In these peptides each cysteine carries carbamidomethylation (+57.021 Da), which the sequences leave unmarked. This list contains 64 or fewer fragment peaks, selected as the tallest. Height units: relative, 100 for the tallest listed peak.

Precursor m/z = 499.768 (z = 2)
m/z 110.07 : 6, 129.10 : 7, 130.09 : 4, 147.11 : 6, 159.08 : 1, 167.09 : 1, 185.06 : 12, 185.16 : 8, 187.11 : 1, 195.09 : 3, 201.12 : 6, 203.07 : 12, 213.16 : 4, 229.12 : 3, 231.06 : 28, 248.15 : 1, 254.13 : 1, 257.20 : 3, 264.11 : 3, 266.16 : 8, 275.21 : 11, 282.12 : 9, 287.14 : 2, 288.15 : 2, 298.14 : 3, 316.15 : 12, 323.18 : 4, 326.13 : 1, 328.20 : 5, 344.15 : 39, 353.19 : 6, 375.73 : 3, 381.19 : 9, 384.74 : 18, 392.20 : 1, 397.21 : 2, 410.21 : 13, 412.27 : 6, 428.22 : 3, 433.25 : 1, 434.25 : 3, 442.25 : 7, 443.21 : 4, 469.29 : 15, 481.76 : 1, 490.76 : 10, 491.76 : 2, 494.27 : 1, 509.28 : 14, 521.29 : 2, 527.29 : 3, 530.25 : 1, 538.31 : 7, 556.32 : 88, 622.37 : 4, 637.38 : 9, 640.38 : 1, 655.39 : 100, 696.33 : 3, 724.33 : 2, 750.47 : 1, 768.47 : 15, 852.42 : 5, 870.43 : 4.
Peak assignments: 147.11 y1; 275.21 y2; 412.27 y3; 469.29 y4; 556.32 y5; 655.39 y6; 328.20 y6²⁺; 768.47 y7; 384.74 y7²⁺; 442.25 y8²⁺; 231.06 b2; 344.15 b3; 443.21 b4; 530.25 b5; 724.33 b7; 852.42 b8; 129.10 y1-H2O; 130.09 y1-NH3; 257.20 y2-H2O; 538.31 y5-H2O; 637.38 y6-H2O; 750.47 y7-H2O; 375.73 y7-H2O²⁺; 433.25 y8-H2O²⁺; 326.13 b3-H2O; 203.07 a2; 316.15 a3; 696.33 a7; 490.76 precursor-H2O²⁺; 167.09 int(GH-CO); 185.16 int(IV-CO); 187.11 int(VS); 195.09 int(GH); 201.12 int(DI-CO); 213.16 int(IV); 229.12 int(DI); 264.11 int(SGH-H2O); 266.16 int(HK); 282.12 int(SGH); 323.18 int(GHK); 381.19 int(VSGH); 410.21 int(SGHK); 110.07 H immonium
Top candidate: DDIVSGHKK
P(correct): 0.99
Elemental formula: C42H71N13O15
Backbone bonds with an ion: 8 of 8
Source protein: T-complex protein 1 subunit gamma (CCT3, P49368)
Position in protein: 520-528
Taxon: Homo sapiens
Neutral mass: 997.521 Da

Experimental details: Biological source: Homo sapiens. Fragment ions were generated by HCD.